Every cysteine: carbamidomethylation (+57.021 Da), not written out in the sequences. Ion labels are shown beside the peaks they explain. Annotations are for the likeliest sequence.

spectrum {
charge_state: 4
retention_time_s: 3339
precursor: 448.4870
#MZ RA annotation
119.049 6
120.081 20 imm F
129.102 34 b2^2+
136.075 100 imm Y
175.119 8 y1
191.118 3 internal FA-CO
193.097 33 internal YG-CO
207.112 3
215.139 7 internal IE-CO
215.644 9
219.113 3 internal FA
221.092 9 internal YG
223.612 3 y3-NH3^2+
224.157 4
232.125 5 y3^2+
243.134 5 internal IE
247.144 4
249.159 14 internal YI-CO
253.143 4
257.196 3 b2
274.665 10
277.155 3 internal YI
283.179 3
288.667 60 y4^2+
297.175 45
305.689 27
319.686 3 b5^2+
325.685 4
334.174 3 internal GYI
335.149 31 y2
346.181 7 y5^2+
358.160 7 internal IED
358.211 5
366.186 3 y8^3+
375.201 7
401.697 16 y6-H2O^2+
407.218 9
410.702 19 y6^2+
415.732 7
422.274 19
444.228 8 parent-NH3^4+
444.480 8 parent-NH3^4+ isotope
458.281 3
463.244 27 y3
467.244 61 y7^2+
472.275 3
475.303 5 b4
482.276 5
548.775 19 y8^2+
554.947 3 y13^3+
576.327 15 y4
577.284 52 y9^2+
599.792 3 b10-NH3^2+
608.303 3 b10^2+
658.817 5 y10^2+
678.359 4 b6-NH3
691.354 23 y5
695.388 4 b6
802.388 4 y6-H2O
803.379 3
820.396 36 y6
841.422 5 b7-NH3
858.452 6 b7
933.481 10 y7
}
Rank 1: KKFAYGYIEDLKCR - 99%
Modifications: only the fixed ones | Theoretical neutral mass: 1789.9185 Da | Intensity explained: 80% | Bond coverage: 12 of 13 | From protein: Leukocyte elastase inhibitor (SERPINB1, P30740) | Protein's organism: Homo sapiens | Measured neutral mass: 1789.919 Da

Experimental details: Origin (species): Homo sapiens. Sample conditions: clinical group: acute myeloid leukemia; method: Q Exactive LC-MS/MS. Proteolytic enzyme: trypsin. The technique used to fragment the peptides was HCD.